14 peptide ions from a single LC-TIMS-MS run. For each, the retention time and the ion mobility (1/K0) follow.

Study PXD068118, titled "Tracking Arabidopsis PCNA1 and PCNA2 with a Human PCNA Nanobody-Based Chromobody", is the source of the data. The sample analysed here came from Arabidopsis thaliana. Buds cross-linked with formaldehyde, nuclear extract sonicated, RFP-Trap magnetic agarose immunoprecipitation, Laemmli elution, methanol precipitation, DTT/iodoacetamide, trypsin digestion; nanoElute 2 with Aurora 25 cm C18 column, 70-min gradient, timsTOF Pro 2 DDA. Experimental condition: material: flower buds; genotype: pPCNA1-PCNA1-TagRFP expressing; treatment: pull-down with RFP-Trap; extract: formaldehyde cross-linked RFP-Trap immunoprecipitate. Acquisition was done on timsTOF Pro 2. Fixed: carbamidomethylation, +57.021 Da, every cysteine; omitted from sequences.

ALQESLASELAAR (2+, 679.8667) RT 44.6 min; 1/K0 = 0.968
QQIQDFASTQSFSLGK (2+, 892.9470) RT 49.2 min; 1/K0 = 1.068
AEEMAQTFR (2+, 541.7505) RT 19.3 min; 1/K0 = 0.849
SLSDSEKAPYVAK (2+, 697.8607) RT 16.5 min; 1/K0 = 0.983
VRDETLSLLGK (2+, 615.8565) RT 35.0 min; 1/K0 = 0.928
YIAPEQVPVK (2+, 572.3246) RT 27.6 min; 1/K0 = 0.865
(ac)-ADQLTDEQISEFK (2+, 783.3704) RT 50.5 min; 1/K0 = 1.035
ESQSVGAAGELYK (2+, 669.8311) RT 21.6 min; 1/K0 = 0.933
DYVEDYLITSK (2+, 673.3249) RT 47.2 min; 1/K0 = 0.944
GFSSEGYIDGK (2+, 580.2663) RT 23.1 min; 1/K0 = 0.863
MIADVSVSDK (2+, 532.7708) RT 24.3 min; 1/K0 = 0.848
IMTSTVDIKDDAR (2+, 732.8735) RT 22.8 min; 1/K0 = 1.077
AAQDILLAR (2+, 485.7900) RT 33.9 min; 1/K0 = 0.803
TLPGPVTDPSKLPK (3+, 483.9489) RT 33.7 min; 1/K0 = 0.830